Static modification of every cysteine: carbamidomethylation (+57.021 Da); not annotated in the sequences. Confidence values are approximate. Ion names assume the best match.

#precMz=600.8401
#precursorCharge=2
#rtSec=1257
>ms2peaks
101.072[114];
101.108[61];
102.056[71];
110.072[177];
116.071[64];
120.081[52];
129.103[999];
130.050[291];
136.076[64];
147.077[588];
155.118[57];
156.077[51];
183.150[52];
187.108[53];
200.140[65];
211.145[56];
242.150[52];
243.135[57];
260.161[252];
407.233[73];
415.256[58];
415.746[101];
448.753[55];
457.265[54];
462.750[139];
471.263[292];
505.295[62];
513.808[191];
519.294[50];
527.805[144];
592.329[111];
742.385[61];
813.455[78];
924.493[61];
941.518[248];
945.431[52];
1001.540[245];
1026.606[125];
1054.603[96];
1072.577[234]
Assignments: y1 at 147.077 | b8^2 at 471.263 | y1-17 at 130.050 | y2 at 260.161 | b8 at 941.518 | y8 at 1001.540 | y9 at 1072.577 | b9^2 at 527.805 | b8-17^2 at 462.750 | a9 at 1026.606 | Imm-Q at 101.072 | precursor-17^2 at 592.329 | b9 at 1054.603 | b7 at 813.455 | b7^2 at 407.233 | Imm-E at 102.056 | b2 at 200.140 | a1 at 101.108 | b8-17 at 924.493 | y2-17 at 243.135 | y7-18^2 at 448.753 | y2-18 at 242.150 | b9-17^2 at 519.294
Best hit: KASQRELQLQ [99%]
Modified residues: none; Molecular formula: C50H89N17O17; Theoretical neutral mass: 1199.6622 Da; Precursor error: +2.8 ppm; Explained intensity: 61%; Backbone bonds with an ion: 5 of 9; Neutral mass: 1199.666 Da; Termini: one end was not made by the enzyme; Order not fixed by the main ion series: S3-L7

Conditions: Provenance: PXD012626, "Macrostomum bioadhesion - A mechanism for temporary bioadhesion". The analysed material came from Macrostomum lignano. Proteolysis was carried out with Lys-N. The instrument in this experiment was Q Exactive; ions were fragmented by HCD.